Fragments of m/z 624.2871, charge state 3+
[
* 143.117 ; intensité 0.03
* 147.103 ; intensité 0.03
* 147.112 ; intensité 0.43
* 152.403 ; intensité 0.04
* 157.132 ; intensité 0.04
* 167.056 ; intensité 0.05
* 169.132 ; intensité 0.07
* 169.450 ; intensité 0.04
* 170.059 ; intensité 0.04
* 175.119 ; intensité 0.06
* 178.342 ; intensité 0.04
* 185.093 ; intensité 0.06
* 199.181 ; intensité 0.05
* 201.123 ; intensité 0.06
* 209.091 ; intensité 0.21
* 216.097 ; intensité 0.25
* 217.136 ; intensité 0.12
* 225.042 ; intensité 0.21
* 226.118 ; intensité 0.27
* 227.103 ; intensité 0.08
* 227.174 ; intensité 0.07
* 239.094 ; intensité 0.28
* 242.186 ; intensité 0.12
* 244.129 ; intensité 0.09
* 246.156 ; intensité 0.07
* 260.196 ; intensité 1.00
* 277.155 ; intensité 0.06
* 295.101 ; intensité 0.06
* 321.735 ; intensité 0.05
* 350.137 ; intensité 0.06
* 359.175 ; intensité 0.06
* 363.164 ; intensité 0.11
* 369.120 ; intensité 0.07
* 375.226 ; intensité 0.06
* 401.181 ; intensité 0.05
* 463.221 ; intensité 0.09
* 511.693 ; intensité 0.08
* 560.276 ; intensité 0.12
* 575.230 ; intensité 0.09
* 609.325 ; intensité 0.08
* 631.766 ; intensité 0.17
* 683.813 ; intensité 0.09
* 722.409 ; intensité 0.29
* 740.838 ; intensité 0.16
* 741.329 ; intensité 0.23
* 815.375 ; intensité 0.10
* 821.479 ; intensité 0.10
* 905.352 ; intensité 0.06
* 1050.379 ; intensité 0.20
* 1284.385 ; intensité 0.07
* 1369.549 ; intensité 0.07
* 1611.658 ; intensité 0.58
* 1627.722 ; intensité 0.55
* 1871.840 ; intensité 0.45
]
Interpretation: NTVDVENGASM(+15.99)AGYADLK
Confidence: 0.90
PTMs: oxidation on M11
Monoisotopic mass: 1869.8415 Da
Error: -1.1 ppm
Matched intensity: 35%
Cleavages seen: 5 of 17
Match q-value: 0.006
Source protein: Coiled-coil domain-containing protein 126 (CCDC126, Q96EE4)
Residues: 66-83
Protein's organism: Homo sapiens
Peaks accounted for: {"y2+": 260.196, "b16+": 1611.658, "y1+": 147.112, "b2+": 216.097, "y2-H2O+": 242.186, "int. AGYA": 363.164, "int. YADL": 463.221, "y5+": 609.325, "int. YAD": 350.137, "y3+": 375.226}

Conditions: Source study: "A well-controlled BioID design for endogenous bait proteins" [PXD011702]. The biological source of the sample is Homo sapiens. Sample details: strain: HCT116; material: cells; treatment: doxorubicin and biotin; dose: doxorubicin 1 µM; biotin 50 µM; time: 24 h; medium: McCoy's 5A with dialyzed FBS; extract: streptavidin enrichment of biotinylated proteins. For digestion, trypsin was used. Analysis was carried out on Q Exactive. Fragments with a clear isotope pattern were recalculated as singly charged ions.